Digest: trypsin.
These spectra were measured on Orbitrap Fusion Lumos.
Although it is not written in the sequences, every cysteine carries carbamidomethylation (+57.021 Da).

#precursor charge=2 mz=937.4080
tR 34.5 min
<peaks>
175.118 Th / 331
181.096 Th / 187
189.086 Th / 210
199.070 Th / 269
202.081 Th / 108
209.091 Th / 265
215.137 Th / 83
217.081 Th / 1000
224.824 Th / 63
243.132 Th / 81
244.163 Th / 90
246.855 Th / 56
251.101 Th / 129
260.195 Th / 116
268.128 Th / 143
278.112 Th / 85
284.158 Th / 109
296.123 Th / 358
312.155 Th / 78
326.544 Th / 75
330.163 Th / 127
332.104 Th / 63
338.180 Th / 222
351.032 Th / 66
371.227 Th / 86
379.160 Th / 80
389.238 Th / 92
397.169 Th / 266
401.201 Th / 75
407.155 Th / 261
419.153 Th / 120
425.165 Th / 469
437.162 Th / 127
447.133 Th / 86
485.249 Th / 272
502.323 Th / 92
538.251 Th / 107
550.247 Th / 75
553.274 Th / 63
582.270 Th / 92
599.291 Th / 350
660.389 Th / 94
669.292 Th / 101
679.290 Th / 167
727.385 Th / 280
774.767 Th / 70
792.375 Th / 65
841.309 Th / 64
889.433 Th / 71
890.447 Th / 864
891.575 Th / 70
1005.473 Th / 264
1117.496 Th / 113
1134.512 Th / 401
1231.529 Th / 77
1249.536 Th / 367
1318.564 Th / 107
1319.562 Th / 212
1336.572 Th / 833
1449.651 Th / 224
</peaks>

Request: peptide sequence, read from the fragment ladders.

Precursor m/z 937.4080, charge 2+, neutral mass 1872.801 Da.

Take water plus a proton (19.018) as the start and read the y series from the C-terminus:
y1 175.118: +156.100 = R
y2 338.180: +163.062 = Y
y3 485.249: +147.069 = F
y4 599.291: +114.042 = N
y5 727.385: +128.094 = K
y6 890.447: +163.062 = Y
y7 1005.473: +115.026 = D
y8 1134.512: +129.039 = E
y9 1249.536: +115.024 = D
y10 1336.572: +87.036 = S
y11 1449.651: +113.079 = L/I
From the last y ion up to MH+: 424.16 = a gap of unknown composition

We read the b series from the N-terminus, starting from a proton (1.007):
b2 209.091: +208.084 = a gap consistent with A + H
b3 296.123: +87.032 = S
b4 425.165: +129.042 = E
b5 538.251: +113.086 = L/I

These singly charged ions give only part of the sequence: (208.084 Da)SELSDEDYKNFYR. Any L could be I.

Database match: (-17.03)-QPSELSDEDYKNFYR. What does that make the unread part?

(-17.03)-QP accounts for the 208.084 gap (calc. 208.085).
Whole peptide: calculated 1872.817 Da, measured 1872.801.

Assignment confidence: secure
Labelled peaks: 175.12 (y_1), 181.10 (a_2), 189.09 (int. SE-CO), 199.07 (int. SE-H2O), 209.09 (b_2), 215.14 (int. EL-CO), 217.08 (int. SE), 243.13 (int. EL), 268.13 (a_3), 278.11 (b_3-H2O), 296.12 (b_3), 312.16 (int. SEL-H2O), 330.16 (int. SEL), 332.10 (int. SDE), 338.18 (y_2), 397.17 (a_4), 407.16 (b_4-H2O), 425.17 (b_4), 447.13 (int. SDED), 485.25 (y_3), 538.25 (b_5), 553.27 (int. YKNF), 582.27 (y_4-NH3), 599.29 (y_4), 727.39 (y_5), 890.45 (y_6), 1005.47 (y_7), 1117.50 (y_8-NH3), 1134.51 (y_8), 1231.53 (y_9-H2O), 1249.54 (y_9), 1318.56 (y_10-H2O), 1336.57 (y_10), 1449.65 (y_11)